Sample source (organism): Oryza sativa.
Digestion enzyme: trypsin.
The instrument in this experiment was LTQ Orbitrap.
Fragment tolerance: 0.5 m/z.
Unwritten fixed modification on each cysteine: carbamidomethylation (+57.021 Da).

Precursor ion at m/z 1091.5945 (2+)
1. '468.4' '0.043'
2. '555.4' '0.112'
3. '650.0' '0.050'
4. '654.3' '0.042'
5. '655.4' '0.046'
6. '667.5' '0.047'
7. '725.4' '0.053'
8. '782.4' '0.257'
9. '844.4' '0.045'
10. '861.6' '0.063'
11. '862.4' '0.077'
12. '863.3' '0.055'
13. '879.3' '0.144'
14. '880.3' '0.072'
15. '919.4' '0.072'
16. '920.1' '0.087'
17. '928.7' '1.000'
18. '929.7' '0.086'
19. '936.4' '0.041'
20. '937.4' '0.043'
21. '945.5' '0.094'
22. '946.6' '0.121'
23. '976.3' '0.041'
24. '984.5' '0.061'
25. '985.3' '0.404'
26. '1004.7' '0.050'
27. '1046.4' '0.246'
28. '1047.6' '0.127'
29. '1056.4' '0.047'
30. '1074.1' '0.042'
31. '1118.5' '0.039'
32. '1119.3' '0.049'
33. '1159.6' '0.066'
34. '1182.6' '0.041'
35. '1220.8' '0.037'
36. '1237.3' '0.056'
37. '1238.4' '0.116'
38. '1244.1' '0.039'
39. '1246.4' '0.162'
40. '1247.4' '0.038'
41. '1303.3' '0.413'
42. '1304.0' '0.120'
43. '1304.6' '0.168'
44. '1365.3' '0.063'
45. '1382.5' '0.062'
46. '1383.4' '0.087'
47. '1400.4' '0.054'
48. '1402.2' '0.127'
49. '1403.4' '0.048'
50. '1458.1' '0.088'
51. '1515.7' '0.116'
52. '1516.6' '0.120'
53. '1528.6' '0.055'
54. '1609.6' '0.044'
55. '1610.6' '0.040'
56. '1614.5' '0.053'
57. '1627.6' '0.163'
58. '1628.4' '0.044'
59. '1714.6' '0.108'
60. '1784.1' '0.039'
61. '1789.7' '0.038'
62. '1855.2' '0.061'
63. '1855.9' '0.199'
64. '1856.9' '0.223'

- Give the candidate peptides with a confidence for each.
  #1 NVLPGSVLVGSITYGAVSSFSK, 99%

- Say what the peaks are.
  m/z 468.4: y4
m/z 555.4: y5
m/z 654.3: y6
m/z 725.4: y7
m/z 782.4: y8
m/z 861.6: b9-18
m/z 862.4: b9-17
m/z 879.3: b9
m/z 880.3: b9+i
m/z 919.4: b10-17
m/z 928.7: y19^2
m/z 936.4: b10
m/z 945.5: y9
m/z 985.3: y20^2
m/z 1046.4: y10
m/z 1047.6: y10+i
m/z 1118.5: b12-18
m/z 1159.6: y11
m/z 1220.8: b13-17
m/z 1246.4: y12
m/z 1247.4: y12+i
m/z 1303.3: y13
m/z 1382.5: b14-18
m/z 1515.7: y15
m/z 1516.6: y15+i
m/z 1528.6: b16
m/z 1714.6: b18
m/z 1855.9: y19
m/z 1856.9: y19+i